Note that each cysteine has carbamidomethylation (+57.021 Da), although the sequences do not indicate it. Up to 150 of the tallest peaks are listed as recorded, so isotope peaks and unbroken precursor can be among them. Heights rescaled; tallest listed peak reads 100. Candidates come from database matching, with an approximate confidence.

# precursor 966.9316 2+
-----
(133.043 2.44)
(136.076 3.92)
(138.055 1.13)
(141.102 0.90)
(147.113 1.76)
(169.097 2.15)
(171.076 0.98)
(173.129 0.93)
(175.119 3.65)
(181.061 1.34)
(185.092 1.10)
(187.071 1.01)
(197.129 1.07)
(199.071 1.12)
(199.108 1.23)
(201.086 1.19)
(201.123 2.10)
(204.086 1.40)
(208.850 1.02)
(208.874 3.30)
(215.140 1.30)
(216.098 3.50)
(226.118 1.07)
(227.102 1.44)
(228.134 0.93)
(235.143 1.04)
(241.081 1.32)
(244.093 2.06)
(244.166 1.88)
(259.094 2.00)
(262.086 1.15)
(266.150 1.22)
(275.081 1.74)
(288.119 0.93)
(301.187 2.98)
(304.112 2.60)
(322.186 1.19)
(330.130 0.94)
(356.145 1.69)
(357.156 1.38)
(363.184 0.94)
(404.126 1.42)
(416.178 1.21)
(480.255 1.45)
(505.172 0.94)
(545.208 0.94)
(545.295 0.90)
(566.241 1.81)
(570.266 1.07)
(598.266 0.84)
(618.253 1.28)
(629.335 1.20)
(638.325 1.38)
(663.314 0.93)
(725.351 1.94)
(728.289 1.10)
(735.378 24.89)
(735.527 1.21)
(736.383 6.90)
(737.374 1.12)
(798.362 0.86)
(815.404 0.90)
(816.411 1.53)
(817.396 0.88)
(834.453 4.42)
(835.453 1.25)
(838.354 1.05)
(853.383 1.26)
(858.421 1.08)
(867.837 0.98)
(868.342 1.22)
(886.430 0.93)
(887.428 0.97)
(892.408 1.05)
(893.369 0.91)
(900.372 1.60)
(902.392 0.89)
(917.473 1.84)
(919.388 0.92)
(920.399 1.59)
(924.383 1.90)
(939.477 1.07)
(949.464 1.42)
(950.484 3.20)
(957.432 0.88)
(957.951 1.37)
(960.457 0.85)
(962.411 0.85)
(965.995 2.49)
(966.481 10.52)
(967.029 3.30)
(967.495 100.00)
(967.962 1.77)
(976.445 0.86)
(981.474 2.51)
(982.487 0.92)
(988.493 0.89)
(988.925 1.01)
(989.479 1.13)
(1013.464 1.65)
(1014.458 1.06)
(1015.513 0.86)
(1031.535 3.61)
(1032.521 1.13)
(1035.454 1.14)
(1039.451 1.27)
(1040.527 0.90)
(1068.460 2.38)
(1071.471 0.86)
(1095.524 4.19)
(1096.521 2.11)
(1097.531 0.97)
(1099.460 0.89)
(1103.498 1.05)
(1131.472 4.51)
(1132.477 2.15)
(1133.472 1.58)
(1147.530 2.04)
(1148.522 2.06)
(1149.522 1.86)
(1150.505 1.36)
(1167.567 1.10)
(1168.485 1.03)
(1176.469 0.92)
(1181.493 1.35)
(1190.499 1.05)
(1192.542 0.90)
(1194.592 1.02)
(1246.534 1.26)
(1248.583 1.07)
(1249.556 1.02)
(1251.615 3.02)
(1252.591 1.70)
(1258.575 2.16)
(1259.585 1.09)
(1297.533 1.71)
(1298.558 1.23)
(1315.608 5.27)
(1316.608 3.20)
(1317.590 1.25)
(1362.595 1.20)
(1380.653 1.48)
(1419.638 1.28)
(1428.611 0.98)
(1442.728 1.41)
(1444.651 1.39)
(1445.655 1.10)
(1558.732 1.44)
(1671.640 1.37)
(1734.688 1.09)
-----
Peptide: ITCNEGYNM[Oxidation]VPASSAFR (prob. 0.99)
Matched intensity: 24% | Bonds covered: 12 of 16 | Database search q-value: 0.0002 | Measured neutral mass: 1931.849 Da
Assignments:
| m/z | ion |
|---|---|
| 175.119 | y(1) +R |
| 322.186 | y(2) +F |
| 480.255 | y(4) +SA |
| 638.325 | y(6) +AS |
| 735.378 | y(7) +P |
| 834.453 | y(8) +V |
| 981.474 | y(9) +M[Oxidation] |
| 1095.524 | y(10) +N |
| 1258.575 | y(11) +Y |
| 1315.608 | y(12) +G |
| 1444.651 | y(13) +E |
| 215.140 | b(2) +IT |
| 618.253 | b(5) +CNE |
| 1194.592 | y(11)-64 |
| 1251.615 | y(12)-64 |
| 1380.653 | y(13)-64 |
| 197.129 | b(2)-18 |
| 357.156 | b(3)-18 |
| 404.126 | CNE internal |
| 505.172 | TCNE internal |
| 133.043 | imm. C(cam) |
| 136.076 | imm. Y |
| 736.383 | y(7)+i |
| 835.453 | y(8)+i |
| 1096.521 | y(10)+i |
| 1097.531 | y(10)+2i |
| 1259.585 | y(11)+i |
| 1316.608 | y(12)+i |
| 1445.655 | y(13)+i |

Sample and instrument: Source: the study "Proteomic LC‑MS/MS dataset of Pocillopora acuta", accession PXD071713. Species: Pocillopora acuta. Sample details: material: whole larvae (pool of 10); time: stage 4 settler. Proteins were digested with trypsin. The mass spectrometer used was Q Exactive HF, with HCD as the fragmentation method.